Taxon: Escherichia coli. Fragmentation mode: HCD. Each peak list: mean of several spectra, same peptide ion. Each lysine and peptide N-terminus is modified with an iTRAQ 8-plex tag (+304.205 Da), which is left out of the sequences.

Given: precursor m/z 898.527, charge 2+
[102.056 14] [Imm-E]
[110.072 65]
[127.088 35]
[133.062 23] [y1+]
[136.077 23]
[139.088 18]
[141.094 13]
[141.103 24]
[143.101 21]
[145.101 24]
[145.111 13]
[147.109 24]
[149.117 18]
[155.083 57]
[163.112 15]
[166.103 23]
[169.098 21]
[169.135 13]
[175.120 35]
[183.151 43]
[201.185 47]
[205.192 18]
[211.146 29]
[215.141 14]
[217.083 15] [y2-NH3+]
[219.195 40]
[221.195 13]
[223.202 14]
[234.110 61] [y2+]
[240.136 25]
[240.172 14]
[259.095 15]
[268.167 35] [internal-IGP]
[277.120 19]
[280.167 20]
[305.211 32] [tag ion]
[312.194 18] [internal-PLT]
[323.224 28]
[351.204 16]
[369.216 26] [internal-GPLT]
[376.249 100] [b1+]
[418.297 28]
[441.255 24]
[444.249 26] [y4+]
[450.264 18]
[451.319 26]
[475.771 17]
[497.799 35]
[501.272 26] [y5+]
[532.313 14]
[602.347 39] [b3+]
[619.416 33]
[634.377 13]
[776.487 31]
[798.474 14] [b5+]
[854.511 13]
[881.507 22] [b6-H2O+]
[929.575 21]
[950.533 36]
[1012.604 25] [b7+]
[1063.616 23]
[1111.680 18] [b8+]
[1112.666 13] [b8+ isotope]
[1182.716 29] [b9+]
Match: APEPVTLVAIGPLTN (very strong)
PTMs: only the fixed ones | Formula: C75[13C]7H138N19[15N]O24 | Protein's organism: Escherichia coli